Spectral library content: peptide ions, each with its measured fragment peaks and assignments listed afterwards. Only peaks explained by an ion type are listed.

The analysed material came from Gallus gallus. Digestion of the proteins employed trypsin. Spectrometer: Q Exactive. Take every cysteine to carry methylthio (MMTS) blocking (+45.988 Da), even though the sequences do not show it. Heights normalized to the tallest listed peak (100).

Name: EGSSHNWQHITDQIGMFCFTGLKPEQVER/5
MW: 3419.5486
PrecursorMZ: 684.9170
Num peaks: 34
104.053 22 M immonium
110.072 17 H immonium
120.081 100 F immonium
159.093 15 W immonium
229.119 7 internal VE
269.078 15 internal FC-28
297.073 7 internal FC
443.246 9 y7^2
523.215 9 b9-18^2
528.297 17 y9^2
532.218 13 b9^2
578.820 49 y10^2
588.766 7 b10^2
630.280 9 b11-18^2
639.287 5 b11^2
652.354 45 y11^2
687.793 20 b12-18^2
696.803 37 b12^2
717.844 7 y12-18^2
726.852 56 y12^2
751.824 27 b13-18^2
757.384 80 y6
760.828 77 b13^2
800.386 44 y13^2
808.361 7 b14-18^2
836.874 23 b15-18^2
845.883 62 b15^2
865.905 9 y14^2
885.483 20 y7
894.416 35 y15^2
911.396 15 b16^2
926.380 8 b8
1055.584 14 y9
1156.621 9 y10
Confidence: confident, 99%

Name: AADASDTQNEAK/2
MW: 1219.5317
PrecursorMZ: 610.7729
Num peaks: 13
115.087 76 a2
143.082 79 b2
147.113 22 y1
218.150 21 y2
230.113 6 a3
258.108 100 b3
274.103 6 internal DAS
461.238 17 y4
690.342 45 y6
805.366 51 y7
892.400 85 y8
963.433 37 y9
1078.466 43 y10
Confidence: confident, 99%

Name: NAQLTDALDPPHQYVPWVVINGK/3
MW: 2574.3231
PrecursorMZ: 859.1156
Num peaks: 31
101.071 30 Q immonium
110.071 8 H immonium
136.076 4 Y immonium
147.113 5 y1
158.092 16 a2
197.128 9 internal VP
204.134 9 y2
242.150 6 internal QL
284.139 5 internal PW
297.119 8 b3-17
301.151 6 y3-17
314.146 38 b3
318.175 23 y3
383.208 8 internal VPW
427.229 6 b4
431.262 13 y4
460.232 4 internal PPHQ
482.273 5 internal VPWV
530.330 9 y5
720.392 8 y12^2
722.361 17 internal PPHQYV
808.925 11 y14-17^2
817.446 100 y14^2
874.950 5 y15^2
912.530 23 y8
967.013 6 y17^2
1024.528 5 y18^2
1075.059 13 y19^2
1131.582 8 y20^2
1174.664 5 y10
1302.697 5 y11
Confidence: confident, 99%

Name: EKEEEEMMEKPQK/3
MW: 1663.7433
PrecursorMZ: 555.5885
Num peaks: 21
102.055 32 a1
104.053 53 M immonium
129.101 100 y1-18
147.112 32 y1
240.132 35 b2-18
258.140 21 b2
369.170 11 b3-18
372.222 58 y3
446.226 7 y7^2
498.216 8 b4-18
500.312 17 y4
549.585 15 precursor-18^3
611.340 7 y5-18
627.267 9 b5-18
629.357 25 y5
704.304 7 y11^2
756.302 11 b6-18
760.403 28 y6
774.313 6 b6
887.343 5 b7-18
891.444 12 y7
Confidence: confident, 99%

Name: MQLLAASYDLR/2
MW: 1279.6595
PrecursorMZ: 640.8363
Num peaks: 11
104.053 60 M immonium
136.076 37 Y immonium
175.119 34 y1
260.110 100 b2
288.203 59 y2
373.191 32 b3
653.328 15 y5
724.363 32 y6
795.400 70 y7
908.482 56 y8
1021.567 65 y9
Confidence: confident, 99%

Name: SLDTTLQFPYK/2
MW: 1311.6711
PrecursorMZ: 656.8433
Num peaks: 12
120.081 57 F immonium
136.076 34 Y immonium
147.110 28 y1
173.128 100 a2
201.120 42 b2
310.177 15 y2
316.150 8 b3
407.229 33 y3
554.297 16 y4
997.530 8 y8
1095.535 9 y9-17
1112.562 22 y9
Confidence: confident, 99%